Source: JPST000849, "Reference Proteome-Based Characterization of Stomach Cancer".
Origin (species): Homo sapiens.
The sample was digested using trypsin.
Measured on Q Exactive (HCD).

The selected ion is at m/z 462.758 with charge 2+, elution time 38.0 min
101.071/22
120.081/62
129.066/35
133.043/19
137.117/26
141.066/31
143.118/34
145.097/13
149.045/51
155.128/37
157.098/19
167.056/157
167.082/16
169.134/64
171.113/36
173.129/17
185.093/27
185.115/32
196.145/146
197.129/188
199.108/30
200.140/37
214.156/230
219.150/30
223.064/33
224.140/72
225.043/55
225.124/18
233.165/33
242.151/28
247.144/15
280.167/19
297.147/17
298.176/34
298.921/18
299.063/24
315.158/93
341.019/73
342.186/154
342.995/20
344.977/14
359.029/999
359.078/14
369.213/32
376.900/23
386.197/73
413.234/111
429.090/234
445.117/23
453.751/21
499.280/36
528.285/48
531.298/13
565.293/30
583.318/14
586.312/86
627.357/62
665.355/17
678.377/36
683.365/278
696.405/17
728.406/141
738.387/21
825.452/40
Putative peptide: QLPSLAC(+57.02)K(+8.01)
Assignment confidence: 99%
Bond coverage: 6 of 7
Observed mass: 923.501 Da
Stretches of unproven order: Q1-L2
Ions assigned:
683.365	y_6
214.156	a_2
342.186	y_6^2
315.158	y_2
586.312	y_5
386.197	y_3
224.140	b_2-H2O
155.128	y_1
499.280	y_4
298.176	LPS internal
369.213	PSLA internal
242.151	b_2
137.117	y_1-H2O
101.071	a_1
453.751	precursor-H2O^2
280.167	LPS-H2O internal
133.043	immonium C(cam)
225.124	b_2-NH3
665.355	y_6-H2O
297.147	y_2-H2O